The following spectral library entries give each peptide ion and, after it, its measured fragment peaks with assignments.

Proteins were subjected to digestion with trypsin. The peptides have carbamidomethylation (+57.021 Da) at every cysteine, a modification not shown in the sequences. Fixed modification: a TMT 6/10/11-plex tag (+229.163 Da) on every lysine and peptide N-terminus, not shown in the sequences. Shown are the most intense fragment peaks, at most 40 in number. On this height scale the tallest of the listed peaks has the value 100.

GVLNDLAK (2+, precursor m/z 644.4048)
110.071 | 8%
173.149 | 5%
175.119 | 4%
175.156 | 7%
186.153 | 4%
188.159 | 10%
230.170 | 100% = cleaved tag
248.180 | 10%
259.196 | 8% = a(1)
287.191 | 40% = b(1)
343.160 | 5% = internal LND
358.264 | 42% = a(2)
376.275 | 54% = y(1)
386.259 | 51% = b(2)
447.312 | 37% = y(2)
471.312 | 6%
471.348 | 7% = a(3)
499.343 | 25% = b(3)
516.370 | 5%
560.396 | 67% = y(3)
613.386 | 18% = b(4)
635.400 | 4% = p-H2O++
635.892 | 12% = p-NH3++
656.427 | 5%
675.423 | 15% = y(4)
728.412 | 96% = b(5)
789.464 | 25% = y(5)
813.501 | 4% = a(6)
841.495 | 25% = b(6)
902.548 | 21% = y(6)
912.532 | 19% = b(7)
930.545 | 7%
1001.618 | 4% = y(7)
1058.639 | 10%
1113.652 | 10%
1115.665 | 6%
1116.664 | 6%
1129.672 | 7%
1130.678 | 56%
1133.682 | 41%
Match probability: 0.99

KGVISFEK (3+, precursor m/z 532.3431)
110.071 | 43%
120.081 | 13% = immonium F
136.076 | 9%
175.119 | 12%
188.159 | 8%
217.133 | 26%
230.170 | 100% = cleaved tag
245.128 | 13%
248.180 | 30%
287.191 | 11%
322.728 | 14% = b(2)++
341.215 | 16%
355.213 | 11%
358.264 | 31% = y(1)-H2O
372.259 | 21% = b(3)++
376.275 | 53% = y(1)
393.232 | 7%
400.275 | 10%
428.804 | 9% = b(4)++
463.276 | 8%
471.311 | 18%
473.328 | 20%
505.317 | 8% = y(2)
530.350 | 30%
544.364 | 12%
554.350 | 8%
572.359 | 21%
605.356 | 7%
643.434 | 21%
665.234 | 11%
681.423 | 11%
707.244 | 7%
709.420 | 17%
719.453 | 15%
719.951 | 29%
739.419 | 13% = y(4)
835.338 | 7%
852.498 | 8% = y(5)
907.376 | 8%
910.384 | 71%
Match probability: 0.99

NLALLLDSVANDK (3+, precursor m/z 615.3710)
110.071 | 46%
112.087 | 5%
120.081 | 13%
133.085 | 7%
136.075 | 16%
159.112 | 5%
175.119 | 18%
175.156 | 6%
188.159 | 9%
199.180 | 6%
226.118 | 5%
229.117 | 5% = internal LD
230.169 | 89% = cleaved tag
248.180 | 76%
273.175 | 5%
298.138 | 9%
320.665 | 5%
321.211 | 5%
342.202 | 5% = internal LLD
344.212 | 8% = b(1)
376.274 | 72% = y(1)
447.196 | 8%
457.295 | 12% = b(2)
475.342 | 6%
491.301 | 17% = y(2)
528.333 | 49% = b(3)
536.821 | 5%
588.321 | 5% = y(3)-NH3
594.012 | 13%
605.344 | 36% = y(3)
641.354 | 6%
641.416 | 100% = b(4)
659.356 | 7% = y(4)-NH3
676.381 | 42% = y(4)
754.499 | 74% = b(5)
812.452 | 7%
844.439 | 5%
867.582 | 7% = b(6)
982.607 | 8% = b(7)
1051.632 | 11% = b(8)-H2O
Match probability: 0.99

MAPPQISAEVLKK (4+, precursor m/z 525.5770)
110.071 | 12%
214.503 | 6%
226.118 | 6% = internal PQ
230.170 | 55% = cleaved tag
248.180 | 8%
265.154 | 21%
287.191 | 9%
315.259 | 5%
322.193 | 5%
323.170 | 7% = internal PPQ
343.254 | 9%
361.210 | 11% = b(1)
367.270 | 8% = y(2)++
376.275 | 27% = y(1)
404.252 | 6% = a(2)
423.812 | 14% = y(3)++
427.286 | 23%
430.285 | 5%
432.247 | 100% = b(2)
434.248 | 5%
447.313 | 5%
455.281 | 78%
473.346 | 14% = y(4)++
498.323 | 67%
523.344 | 10%
529.300 | 10% = b(3)
529.355 | 5% = y(5)-NH3++
537.867 | 18% = y(5)++
573.386 | 18% = y(6)++
616.901 | 36% = y(7)++
673.445 | 11% = y(8)++
708.932 | 5%
709.442 | 18%
709.933 | 9%
726.414 | 6% = a(5)
754.411 | 24% = b(5)
822.527 | 7%
893.562 | 6%
894.566 | 29%
897.571 | 19%
Match probability: 0.99